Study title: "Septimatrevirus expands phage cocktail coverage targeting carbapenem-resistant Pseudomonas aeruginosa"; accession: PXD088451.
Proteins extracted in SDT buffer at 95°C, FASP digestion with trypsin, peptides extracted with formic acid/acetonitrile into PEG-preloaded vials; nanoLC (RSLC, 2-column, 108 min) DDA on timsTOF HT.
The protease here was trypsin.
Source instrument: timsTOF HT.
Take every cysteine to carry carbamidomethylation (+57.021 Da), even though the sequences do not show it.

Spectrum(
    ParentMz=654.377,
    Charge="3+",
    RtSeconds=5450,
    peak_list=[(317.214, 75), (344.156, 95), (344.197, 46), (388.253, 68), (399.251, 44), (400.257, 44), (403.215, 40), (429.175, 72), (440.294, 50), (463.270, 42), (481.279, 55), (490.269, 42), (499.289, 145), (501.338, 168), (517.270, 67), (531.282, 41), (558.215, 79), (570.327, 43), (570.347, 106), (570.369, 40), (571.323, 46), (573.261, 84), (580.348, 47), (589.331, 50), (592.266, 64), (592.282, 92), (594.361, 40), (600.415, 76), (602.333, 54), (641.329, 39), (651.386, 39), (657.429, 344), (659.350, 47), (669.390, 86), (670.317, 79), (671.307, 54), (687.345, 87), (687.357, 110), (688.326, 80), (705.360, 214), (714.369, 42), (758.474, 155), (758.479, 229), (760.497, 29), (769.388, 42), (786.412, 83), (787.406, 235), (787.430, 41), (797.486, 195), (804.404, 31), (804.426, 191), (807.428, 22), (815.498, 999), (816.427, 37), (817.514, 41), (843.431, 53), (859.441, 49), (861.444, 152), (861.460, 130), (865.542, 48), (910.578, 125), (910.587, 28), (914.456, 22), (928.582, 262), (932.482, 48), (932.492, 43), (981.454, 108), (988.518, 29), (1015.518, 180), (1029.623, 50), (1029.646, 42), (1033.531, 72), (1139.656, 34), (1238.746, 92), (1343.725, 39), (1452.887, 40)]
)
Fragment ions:
  317.214 y3
  388.253 y4
  501.338 y5
  600.415 y6
  657.429 y7
  758.479 y8
  815.498 y9
  928.582 y10
  1029.623 y11
  344.156 b3
  592.266 b5
  705.360 b6
  804.426 b7
  861.444 b8
  932.482 b9
  1033.531 b10
  797.486 y9-H2O
  399.251 y9-H2O++
  910.578 y10-H2O
  570.347 y13-H2O++
  1238.746 y14-H2O
  1452.887 y16-H2O
  687.345 b6-H2O
  688.326 b6-NH3
  786.412 b7-H2O
  787.406 b7-NH3
  843.431 b8-H2O
  1015.518 b10-H2O
  490.269 QFTL internal
Ranking:
* TNQFTLVGATIGTGVLAVAK (0.99)
Theoretical neutral mass: 1960.0993 Da